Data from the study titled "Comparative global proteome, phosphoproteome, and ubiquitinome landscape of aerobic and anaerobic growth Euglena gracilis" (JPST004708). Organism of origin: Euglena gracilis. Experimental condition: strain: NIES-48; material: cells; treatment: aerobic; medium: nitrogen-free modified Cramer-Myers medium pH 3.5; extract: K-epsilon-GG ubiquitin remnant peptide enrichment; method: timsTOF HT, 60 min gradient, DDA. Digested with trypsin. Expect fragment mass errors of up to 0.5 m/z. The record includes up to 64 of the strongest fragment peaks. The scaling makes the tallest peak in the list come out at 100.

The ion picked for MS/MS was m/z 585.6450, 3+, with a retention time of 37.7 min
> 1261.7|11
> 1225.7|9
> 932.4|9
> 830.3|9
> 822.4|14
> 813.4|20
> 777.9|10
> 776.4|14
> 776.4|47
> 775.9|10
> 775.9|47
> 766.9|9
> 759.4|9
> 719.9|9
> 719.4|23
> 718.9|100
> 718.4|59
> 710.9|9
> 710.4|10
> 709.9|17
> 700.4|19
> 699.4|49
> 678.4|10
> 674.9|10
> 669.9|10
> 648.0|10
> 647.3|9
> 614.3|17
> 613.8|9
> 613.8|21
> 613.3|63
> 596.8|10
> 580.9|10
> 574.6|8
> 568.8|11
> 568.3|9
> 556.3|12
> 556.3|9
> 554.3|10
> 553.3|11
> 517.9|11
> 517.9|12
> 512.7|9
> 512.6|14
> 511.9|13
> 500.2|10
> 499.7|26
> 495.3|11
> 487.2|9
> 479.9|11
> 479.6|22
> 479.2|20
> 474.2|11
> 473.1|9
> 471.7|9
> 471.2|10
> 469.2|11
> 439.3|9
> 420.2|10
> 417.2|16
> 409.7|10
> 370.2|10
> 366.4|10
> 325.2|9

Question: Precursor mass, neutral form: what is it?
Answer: The expression (m/z − 1.00728) × 3 evaluates to 1753.913 Da.

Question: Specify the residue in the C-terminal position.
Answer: R (arginine).

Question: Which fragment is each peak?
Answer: 699.4 y6, 813.4 y7 +N, 499.7 y9²⁺ +GK, 556.3 y10²⁺ +L, 1225.7 y11 +N, 613.3 y11²⁺, 718.9 y13²⁺ +PL, 775.9 y14²⁺ +D, 417.2 y3 or b4, 471.2 y8²⁺ or y4-NH3, 669.9 b13²⁺ or y12²⁺, 700.4 y6+i

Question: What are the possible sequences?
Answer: GFDPLNLGKNPNALER
Certainty: confident, 99%

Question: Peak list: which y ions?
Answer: y6, y7, y9, y10, y11, y13 and y14.